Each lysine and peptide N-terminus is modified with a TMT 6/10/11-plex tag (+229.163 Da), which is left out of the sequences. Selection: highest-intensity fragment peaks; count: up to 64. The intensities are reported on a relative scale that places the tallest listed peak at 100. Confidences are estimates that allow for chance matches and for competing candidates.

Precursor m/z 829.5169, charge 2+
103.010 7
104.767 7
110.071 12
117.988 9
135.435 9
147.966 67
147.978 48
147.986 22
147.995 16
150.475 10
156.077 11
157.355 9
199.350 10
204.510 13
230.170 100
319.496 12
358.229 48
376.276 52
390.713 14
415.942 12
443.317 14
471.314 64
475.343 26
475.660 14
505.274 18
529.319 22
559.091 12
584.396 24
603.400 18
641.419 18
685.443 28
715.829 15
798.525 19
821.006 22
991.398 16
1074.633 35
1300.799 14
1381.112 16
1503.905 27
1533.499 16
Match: QLITLQEQVK (confident, 99%)
PTMs: only the fixed ones | Elemental formula: C69[13C]8H134N16[15N]2O21 | Theoretical neutral mass: 1657.0180 Da | Mass error: +0.8 ppm | Intensity explained: 50% | Backbone bonds with an ion: 8 of 9 | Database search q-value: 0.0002 | Residues whose order the peaks leave open: Q6-E7
Annotation: 230.17 cleaved tag, 358.23 b1, 376.28 y1, 443.32 a2, 471.31 b2, 475.34 y2, 584.40 b3, 603.40 y3, 685.44 b4, 798.53 b5, 821.01 precursor-NH3²⁺, 1074.63 y7, 1300.80 y9

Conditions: The biological material was derived from Canis lupus familiaris. Recorded for this sample: strain: MDCK-II. The enzyme used for digestion was trypsin. Instrument of acquisition: Orbitrap Fusion Lumos.